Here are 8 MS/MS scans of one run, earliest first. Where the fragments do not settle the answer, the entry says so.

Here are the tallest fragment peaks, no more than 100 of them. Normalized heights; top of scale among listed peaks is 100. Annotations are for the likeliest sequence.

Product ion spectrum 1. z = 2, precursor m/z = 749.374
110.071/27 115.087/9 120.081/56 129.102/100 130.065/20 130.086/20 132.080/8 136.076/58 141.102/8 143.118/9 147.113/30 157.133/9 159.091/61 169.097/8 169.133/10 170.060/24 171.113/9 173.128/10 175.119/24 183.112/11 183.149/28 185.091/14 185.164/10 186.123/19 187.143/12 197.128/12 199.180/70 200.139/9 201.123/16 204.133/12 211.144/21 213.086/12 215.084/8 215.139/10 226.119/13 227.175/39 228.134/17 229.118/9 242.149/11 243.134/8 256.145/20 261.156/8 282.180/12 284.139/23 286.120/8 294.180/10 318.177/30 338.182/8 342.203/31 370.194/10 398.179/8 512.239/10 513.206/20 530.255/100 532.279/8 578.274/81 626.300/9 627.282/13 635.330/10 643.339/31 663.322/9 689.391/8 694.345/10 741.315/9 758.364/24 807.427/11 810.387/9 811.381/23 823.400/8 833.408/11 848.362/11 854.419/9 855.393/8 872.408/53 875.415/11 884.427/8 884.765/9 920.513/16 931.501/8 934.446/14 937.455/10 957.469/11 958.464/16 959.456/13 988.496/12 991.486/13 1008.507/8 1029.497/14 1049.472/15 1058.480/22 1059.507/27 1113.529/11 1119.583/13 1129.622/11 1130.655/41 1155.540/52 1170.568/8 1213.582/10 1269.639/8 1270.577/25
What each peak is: y1-18 = 129.102, y1-17 = 130.086, y1 = 147.113, immonium W = 159.091, y2-18 = 186.123, a2 = 199.180, y2 = 204.133, b2 = 227.175, y3 = 261.156, y4 = 318.177, b3 = 342.203, PWN internal = 398.179, DPWN internal = 513.206, y6 = 530.255, y11^2+ = 578.274, y7 = 643.339, y8 = 758.364, y9 = 872.408, y10 = 1058.480, y11 = 1155.540, y12 = 1270.577
Proposed peptides:
  ILDPWNDLPDGGGK as its M+1 isotope (prob. 0.99)
Cleavages seen: 11 of 13

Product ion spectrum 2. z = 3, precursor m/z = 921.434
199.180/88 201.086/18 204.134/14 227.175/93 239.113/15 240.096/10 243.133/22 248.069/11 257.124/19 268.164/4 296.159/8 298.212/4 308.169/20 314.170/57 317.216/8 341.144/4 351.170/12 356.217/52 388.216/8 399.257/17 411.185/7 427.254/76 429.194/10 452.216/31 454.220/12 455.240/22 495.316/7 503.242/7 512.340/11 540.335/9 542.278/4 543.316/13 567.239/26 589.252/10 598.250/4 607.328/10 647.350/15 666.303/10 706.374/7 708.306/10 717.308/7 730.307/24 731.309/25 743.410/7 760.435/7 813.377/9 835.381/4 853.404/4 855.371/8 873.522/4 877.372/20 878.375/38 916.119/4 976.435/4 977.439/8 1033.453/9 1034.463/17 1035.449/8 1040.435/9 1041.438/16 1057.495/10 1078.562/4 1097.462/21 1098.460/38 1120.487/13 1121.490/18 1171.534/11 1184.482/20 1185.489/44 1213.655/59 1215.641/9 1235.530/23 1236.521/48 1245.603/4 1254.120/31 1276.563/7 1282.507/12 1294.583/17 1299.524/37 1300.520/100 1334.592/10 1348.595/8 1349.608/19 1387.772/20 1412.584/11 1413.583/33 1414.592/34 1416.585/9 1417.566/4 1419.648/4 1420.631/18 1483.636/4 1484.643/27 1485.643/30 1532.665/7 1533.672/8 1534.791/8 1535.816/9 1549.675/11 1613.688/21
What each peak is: b2 = 248.069, y3 = 317.216, y5 = 543.316, y6 = 706.374, y7 = 853.404, y9 = 1057.495, y10 = 1171.534, y11 = 1334.592
Proposed peptides:
  SC[Carbamidomethyl]PVKPNDTLDSLYNGFM[Oxidation]YPEGIK as its M+1 isotope (prob. 0.50)

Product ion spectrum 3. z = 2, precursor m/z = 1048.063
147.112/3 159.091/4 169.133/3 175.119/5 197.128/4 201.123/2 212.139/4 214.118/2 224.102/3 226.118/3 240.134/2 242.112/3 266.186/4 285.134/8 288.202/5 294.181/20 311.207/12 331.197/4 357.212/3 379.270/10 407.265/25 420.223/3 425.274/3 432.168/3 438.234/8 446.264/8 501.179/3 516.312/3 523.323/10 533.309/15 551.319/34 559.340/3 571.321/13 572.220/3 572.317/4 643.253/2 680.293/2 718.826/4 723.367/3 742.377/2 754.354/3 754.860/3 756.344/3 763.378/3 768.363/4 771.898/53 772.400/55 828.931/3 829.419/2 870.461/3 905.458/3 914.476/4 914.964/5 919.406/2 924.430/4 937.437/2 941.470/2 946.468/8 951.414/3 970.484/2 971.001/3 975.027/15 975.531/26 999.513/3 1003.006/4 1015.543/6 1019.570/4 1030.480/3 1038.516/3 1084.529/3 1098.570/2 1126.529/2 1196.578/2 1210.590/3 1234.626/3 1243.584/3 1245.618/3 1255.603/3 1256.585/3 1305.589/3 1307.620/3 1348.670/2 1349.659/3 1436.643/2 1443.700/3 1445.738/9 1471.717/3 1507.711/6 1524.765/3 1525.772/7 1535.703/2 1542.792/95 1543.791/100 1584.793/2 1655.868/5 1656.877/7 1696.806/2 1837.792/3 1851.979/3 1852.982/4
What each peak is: y1 = 175.119, a3 = 214.118, b3-18 = 224.102, b3 = 242.112, y2 = 288.202, PPV internal = 294.181, PPVI internal = 407.265, b5-18 = 420.223, b5 = 438.234, y4 = 516.312, a6 = 523.323, b6-18 = 533.309, b6 = 551.319, y12^2+ = 723.367, y13-17^2+ = 763.378, y13^2+ = 771.898, y13^2+ iso1 = 772.400, y17^2+ = 975.027, y17^2+ iso1 = 975.531, y10 = 1234.626, y11 = 1348.670, y12 = 1445.738, y13-18 = 1524.765, y13-17 = 1525.772, y13 = 1542.792, y13 iso1 = 1543.791, y14 = 1655.868, y14 iso1 = 1656.877, y16 = 1851.979, y16 iso1 = 1852.982
Proposed peptides:
  GSPPVIPPNSQLNFEVELR as its M+2 isotope (prob. 0.99)
Cleavages seen: 10 of 18; Protein: FK506-binding protein (100116880, A0A7M7G7T9)

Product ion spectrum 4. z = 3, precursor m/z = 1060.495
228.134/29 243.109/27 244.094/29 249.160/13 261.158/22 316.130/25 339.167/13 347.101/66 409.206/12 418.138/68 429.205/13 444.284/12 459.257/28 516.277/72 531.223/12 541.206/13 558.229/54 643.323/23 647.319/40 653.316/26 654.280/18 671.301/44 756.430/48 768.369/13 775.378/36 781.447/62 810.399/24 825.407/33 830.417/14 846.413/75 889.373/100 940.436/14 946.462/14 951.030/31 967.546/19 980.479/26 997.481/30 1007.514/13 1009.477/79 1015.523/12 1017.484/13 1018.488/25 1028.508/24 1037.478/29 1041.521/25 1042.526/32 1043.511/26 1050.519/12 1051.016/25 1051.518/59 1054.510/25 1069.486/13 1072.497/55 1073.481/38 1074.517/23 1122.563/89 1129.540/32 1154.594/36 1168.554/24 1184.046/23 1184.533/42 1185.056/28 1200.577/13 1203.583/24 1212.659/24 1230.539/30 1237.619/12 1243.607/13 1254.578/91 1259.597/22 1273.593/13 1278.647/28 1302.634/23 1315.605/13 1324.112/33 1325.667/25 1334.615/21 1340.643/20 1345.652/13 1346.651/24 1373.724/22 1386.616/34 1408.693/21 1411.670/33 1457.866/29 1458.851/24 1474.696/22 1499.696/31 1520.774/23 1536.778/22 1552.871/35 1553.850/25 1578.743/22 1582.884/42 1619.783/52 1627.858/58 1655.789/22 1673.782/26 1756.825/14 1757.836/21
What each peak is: b3 = 243.109, y3 = 261.158, y5 = 459.257, y6 = 516.277, b5-17 = 541.206, b5 = 558.229, y7 = 647.319, b6-17 = 654.280, b7 = 768.369, y8 = 775.378, y16^2+ = 810.399, y9 = 846.413, y10 = 1009.477, y11 = 1122.563, y23^2+ = 1254.578, y13 = 1278.647, y16 = 1619.783
Proposed peptides:
  NGAWEIPPIEC[Carbamidomethyl]YEPEDGVLYAQMGPTGGK as its M+1 isotope (prob. 0.99)
Cleavages seen: 14 of 28; Protein: Protein Skeletor (A0A7M7QIP1)

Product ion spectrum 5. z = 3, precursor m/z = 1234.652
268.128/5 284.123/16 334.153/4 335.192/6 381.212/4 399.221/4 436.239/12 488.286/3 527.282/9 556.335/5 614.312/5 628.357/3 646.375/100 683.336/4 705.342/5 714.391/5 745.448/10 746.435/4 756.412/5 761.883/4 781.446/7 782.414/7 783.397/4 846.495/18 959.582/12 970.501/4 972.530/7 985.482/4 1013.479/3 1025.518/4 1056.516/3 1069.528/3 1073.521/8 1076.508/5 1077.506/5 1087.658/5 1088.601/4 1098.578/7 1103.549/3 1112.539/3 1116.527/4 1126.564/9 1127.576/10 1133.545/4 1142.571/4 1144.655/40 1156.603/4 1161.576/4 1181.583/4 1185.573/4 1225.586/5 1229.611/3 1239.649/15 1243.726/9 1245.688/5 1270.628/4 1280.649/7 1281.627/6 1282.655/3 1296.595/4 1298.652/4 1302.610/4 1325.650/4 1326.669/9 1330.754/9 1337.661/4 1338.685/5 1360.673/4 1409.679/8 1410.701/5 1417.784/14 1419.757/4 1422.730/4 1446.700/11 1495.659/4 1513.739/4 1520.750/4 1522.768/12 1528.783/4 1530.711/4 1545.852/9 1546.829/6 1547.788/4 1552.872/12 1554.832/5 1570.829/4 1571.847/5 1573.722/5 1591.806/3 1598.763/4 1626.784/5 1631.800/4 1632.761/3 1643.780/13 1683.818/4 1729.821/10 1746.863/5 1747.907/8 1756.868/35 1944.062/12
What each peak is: PGE internal = 284.123, y3 = 335.192, LPST internal = 399.221, y4 = 436.239, PSTLQ internal = 527.282, PSTLQS internal = 614.312, y6-18 = 628.357, y6 = 646.375, y7 = 745.448, y8 = 846.495, y9 = 959.582, y19^2+ = 972.530, b20-17^2+ = 1069.528, b10 = 1076.508, b10 iso1 = 1077.506, b11 = 1133.545, y11 = 1144.655, b22^2+ = 1185.573, y12 = 1243.726, b25-17^2+ = 1298.652, y13 = 1330.754, y14 = 1417.784, b14 = 1530.711, y15 = 1545.852, b15 = 1643.780, b16 = 1756.868, y19 = 1944.062
Proposed peptides:
  SFPGEPPNHIGFSYILPSTLQSSVGQLTVPITSTK as its M+2 isotope (prob. 0.90)
Cleavages seen: 16 of 34

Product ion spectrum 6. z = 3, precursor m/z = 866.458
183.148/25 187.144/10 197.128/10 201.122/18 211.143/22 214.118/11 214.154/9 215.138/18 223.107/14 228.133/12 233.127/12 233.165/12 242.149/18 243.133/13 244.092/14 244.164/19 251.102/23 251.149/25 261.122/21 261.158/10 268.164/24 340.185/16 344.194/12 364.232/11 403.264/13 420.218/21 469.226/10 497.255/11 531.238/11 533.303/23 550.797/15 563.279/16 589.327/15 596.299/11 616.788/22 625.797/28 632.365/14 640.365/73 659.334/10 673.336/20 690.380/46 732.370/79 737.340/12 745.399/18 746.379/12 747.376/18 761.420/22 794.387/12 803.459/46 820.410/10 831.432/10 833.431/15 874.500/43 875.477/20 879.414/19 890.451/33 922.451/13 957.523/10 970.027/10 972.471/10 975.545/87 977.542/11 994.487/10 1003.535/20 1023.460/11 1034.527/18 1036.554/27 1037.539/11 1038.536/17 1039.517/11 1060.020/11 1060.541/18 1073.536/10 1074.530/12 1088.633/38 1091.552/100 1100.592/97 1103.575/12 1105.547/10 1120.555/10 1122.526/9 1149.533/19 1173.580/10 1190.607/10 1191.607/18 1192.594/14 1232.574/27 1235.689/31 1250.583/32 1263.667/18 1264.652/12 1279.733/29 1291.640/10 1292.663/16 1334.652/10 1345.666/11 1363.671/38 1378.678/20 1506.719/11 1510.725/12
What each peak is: y6 = 732.370, y7 = 831.432, b9 = 879.414, y8 = 994.487, y9-18 = 1073.536, y9-17 = 1074.530, y9 = 1091.552, b11 = 1120.555, b12-18 = 1173.580, y10 = 1190.607, b12 = 1191.607, y11 = 1291.640
Proposed peptides:
  TAQGSSSFILQAITVPYVPLNTC[Carbamidomethyl]K as its M+2 isotope (prob. 0.90)
Cleavages seen: 9 of 23; Protein: Uncharacterized protein (A0A7M7H737)

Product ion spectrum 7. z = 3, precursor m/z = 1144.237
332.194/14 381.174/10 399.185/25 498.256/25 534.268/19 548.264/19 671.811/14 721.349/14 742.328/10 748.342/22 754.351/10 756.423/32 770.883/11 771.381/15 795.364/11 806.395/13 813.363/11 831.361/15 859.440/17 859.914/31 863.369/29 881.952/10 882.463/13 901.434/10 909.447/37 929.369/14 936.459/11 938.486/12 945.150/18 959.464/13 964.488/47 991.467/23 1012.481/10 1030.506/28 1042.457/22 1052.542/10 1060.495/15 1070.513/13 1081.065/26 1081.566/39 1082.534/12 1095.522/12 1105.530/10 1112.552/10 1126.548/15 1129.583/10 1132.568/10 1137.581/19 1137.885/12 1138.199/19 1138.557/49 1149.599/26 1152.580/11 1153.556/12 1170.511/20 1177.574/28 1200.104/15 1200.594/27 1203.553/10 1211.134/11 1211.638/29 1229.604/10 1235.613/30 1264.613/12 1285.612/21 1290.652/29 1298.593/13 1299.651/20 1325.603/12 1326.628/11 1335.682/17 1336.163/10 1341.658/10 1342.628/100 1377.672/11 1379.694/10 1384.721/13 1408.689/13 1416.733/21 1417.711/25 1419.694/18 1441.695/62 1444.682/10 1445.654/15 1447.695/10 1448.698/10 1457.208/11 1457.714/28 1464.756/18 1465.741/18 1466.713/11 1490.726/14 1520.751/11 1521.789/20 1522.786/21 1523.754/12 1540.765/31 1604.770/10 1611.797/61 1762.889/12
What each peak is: y3 = 332.194, b4-18 = 399.185, b5-18 = 498.256, y5 = 548.264, y12^2+ = 671.811, y13^2+ = 721.349, b7-18 = 742.328, y7 = 748.342, y14^2+ = 770.883, y14^2+ iso1 = 771.381, y15^2+ = 806.395, b8-18 = 813.363, b8 = 831.361, b16^2+ = 859.914, y8 = 863.369, b17^2+ = 909.447, b18-17^2+ = 936.459, b9 = 959.464, y9 = 991.467, b10-18 = 1012.481, b10 = 1030.506, y21^2+ = 1126.548, parent-18^3+ = 1137.581, parent-17^3+ = 1137.885, b11 = 1177.574, y22^2+ = 1200.104, y23^2+ = 1235.613, y11 = 1285.612, b12 = 1290.652, y24^2+ = 1299.651, y12-17 = 1325.603, y12 = 1342.628, b13 = 1419.694, y13 = 1441.695, y27-17^2+ = 1448.698, y27^2+ = 1457.208, y27^2+ iso1 = 1457.714, b14 = 1490.726, y14-17 = 1523.754, y14 = 1540.765, b15 = 1604.770, y15 = 1611.797
Proposed peptides:
  DLSTVDEAKAFIEANNVAVVGFFKDAESENAK as its M+2 isotope (prob. 0.99)
Cleavages seen: 20 of 31; Protein: Protein disulfide-isomerase (100121753, A0A7M7G6G1)

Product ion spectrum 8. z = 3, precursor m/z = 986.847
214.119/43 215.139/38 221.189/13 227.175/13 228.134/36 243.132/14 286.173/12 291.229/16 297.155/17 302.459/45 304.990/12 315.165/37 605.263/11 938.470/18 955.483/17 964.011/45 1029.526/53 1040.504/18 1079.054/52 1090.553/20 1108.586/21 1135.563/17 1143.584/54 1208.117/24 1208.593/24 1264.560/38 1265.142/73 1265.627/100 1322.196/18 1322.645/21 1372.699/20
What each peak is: b2 = 214.119, TL internal = 215.139, IL internal = 227.175, LN internal = 228.134, EI internal = 243.132, b3-18 = 297.155, b3 = 315.165, y17-17^2+ = 955.483, y17^2+ = 964.011, y18^2+ = 1029.526, y19^2+ = 1079.054, y20^2+ = 1143.584, y21^2+ = 1208.117, y22^2+ = 1265.142
Proposed peptides:
  VNTLNEEVMQEISTILRDVESNPAVR as its M+2 isotope (prob. 0.75)
  VNTLN[Deamidated]EEVMQEISTILRDVESNPAVR as its M+1 isotope (prob. 0.10)
The extra dalton could be deamidation or an isotope peak.
Protein: Trifunctional enzyme subunit alpha, mitochondrial (A0A7M7GF85)

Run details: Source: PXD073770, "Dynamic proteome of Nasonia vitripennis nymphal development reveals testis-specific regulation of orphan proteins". The sample was taken from Nasonia vitripennis. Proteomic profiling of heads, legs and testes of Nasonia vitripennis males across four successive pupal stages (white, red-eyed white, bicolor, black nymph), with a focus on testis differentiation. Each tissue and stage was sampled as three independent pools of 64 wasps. Proteolysis: trypsin. Instrument for these spectra: Q Exactive HF.